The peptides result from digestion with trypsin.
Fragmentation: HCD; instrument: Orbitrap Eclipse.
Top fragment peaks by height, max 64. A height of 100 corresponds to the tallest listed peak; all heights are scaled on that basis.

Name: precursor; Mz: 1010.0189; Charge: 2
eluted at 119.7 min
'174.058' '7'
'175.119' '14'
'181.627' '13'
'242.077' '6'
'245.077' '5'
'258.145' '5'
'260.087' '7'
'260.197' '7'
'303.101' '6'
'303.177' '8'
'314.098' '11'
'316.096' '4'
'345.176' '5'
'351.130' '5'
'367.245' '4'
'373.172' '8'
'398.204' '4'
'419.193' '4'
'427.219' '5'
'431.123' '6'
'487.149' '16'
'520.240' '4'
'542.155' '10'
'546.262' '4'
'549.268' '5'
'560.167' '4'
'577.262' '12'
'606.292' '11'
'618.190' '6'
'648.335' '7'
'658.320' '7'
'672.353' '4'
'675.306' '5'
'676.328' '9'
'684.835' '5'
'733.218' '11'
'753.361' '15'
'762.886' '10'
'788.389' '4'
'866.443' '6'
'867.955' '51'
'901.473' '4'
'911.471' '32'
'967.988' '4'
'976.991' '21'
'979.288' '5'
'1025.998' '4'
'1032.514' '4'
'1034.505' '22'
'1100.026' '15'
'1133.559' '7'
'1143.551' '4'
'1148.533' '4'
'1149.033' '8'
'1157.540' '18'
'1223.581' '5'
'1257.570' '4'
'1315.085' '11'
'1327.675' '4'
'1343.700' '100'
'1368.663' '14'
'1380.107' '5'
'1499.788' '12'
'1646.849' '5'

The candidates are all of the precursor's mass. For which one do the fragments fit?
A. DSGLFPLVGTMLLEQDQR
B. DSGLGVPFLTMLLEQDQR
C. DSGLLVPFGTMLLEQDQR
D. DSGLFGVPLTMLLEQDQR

D fits best. Matching the b and y ions to the spectrum gives 13 for A, 11 for B, 11 for C and 17 for D.

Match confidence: very strong
Matched peaks: 175.119 -> y1; 242.077 -> b3-18; 258.145 -> int. SGL; 260.087 -> b3; 303.177 -> y2; 345.176 -> a4; 373.172 -> b4; 520.240 -> b5; 546.262 -> y4; 549.268 -> a6; 577.262 -> b6; 648.335 -> a7; 658.320 -> b7-18; 672.353 -> y11^2+; 675.306 -> y5; 676.328 -> b7; 788.389 -> y6; 901.473 -> y7; 1032.514 -> y8; 1133.559 -> y9; 1343.700 -> y11; 1499.788 -> y13; 1646.849 -> y14